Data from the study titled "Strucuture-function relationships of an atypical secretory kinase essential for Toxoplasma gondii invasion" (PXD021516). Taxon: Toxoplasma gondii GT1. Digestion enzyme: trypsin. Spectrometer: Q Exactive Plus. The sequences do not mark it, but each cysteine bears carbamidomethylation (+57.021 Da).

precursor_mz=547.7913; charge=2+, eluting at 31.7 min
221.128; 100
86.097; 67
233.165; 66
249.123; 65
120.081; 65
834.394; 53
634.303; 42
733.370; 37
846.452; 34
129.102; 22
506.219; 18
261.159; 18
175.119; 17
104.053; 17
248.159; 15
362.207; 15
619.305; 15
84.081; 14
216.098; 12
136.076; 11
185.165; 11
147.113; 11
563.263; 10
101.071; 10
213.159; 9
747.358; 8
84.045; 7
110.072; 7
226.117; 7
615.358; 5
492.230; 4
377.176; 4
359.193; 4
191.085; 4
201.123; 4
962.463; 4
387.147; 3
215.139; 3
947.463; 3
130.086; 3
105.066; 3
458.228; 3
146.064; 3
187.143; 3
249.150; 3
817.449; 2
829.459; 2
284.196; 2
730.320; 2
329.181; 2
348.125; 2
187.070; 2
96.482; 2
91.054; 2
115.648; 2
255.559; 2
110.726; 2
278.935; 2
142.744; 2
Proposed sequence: TFIVAADETK 99%
Mods: none; Intensity explained: 72%; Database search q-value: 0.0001; Protein: ribose-5-phosphate isomerase (TGGT1_239310, S7US48); Residues: 120-129; Organism: Toxoplasma gondii; Precursor neutral mass: 1093.568 Da; Residues the ladder does not order: T1-F2, D7-E8
Peak labels: 221.128 is a2 | 86.097 is imm L/I | 233.165 is int FI-CO | 249.123 is b2 | 120.081 is imm F | 634.303 is y6 | 733.370 is y7 | 846.452 is y8 | 129.102 is y1-H2O | 261.159 is int FI | 248.159 is y2 | 362.207 is b3 | 84.081 is imm K-NH3 | 185.165 is int IV-CO | 147.113 is y1 | 563.263 is y5 | 213.159 is int IV | 84.045 is imm E-H2O | 492.230 is y4 | 359.193 is y3-H2O | 130.086 is y1-NH3 | 284.196 is int IVA | 187.070 is int AD